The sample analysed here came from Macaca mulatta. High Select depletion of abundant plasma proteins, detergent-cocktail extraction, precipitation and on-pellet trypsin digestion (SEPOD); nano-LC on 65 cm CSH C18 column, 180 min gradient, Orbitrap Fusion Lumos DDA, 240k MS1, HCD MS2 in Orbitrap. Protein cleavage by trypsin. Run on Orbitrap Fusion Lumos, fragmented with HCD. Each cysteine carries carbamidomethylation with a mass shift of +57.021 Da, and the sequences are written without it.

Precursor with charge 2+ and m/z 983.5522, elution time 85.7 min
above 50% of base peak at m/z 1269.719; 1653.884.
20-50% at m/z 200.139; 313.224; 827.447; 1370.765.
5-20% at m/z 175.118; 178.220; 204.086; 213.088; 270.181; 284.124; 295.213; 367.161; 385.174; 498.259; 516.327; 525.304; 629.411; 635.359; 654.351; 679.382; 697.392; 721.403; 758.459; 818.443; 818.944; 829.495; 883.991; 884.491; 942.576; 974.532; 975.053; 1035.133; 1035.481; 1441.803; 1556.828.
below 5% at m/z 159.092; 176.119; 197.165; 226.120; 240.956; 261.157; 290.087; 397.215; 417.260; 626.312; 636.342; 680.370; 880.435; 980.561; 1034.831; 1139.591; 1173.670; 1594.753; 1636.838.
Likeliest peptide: AKLPDATPTELAELVNKR
How sure: 99%
Modified residues: none
Molecular formula: C86H148N24O28
Bond coverage: 13 of 17
Protein match: Vitamin D-binding protein (GC, F6WR51)
Position in protein: 444-461
Stretches of unproven order: A1-K2, P8-E10, N16-K17
Peak assignments:
175.12 → y1+
417.26 → y3+
516.33 → y4+
629.41 → y5+
758.46 → y6+
829.50 → y7+
942.58 → y8+
1269.72 → y11+
635.36 → y11++
1370.77 → y12+
1441.80 → y13+
721.40 → y13++
1556.83 → y14+
1653.88 → y15+
827.45 → y15++
883.99 → y16++
200.14 → b2+
313.22 → b3+
525.30 → b5+
697.39 → b7+
1636.84 → y15-NH3+
818.44 → y15-H2O++
295.21 → b3-H2O+
679.38 → b7-H2O+
680.37 → b7-NH3+
213.09 → int(PD)
284.12 → int(PDA)
385.17 → int(PDAT)
818.94 → y15-H2O++ isotope
884.49 → y16++ isotope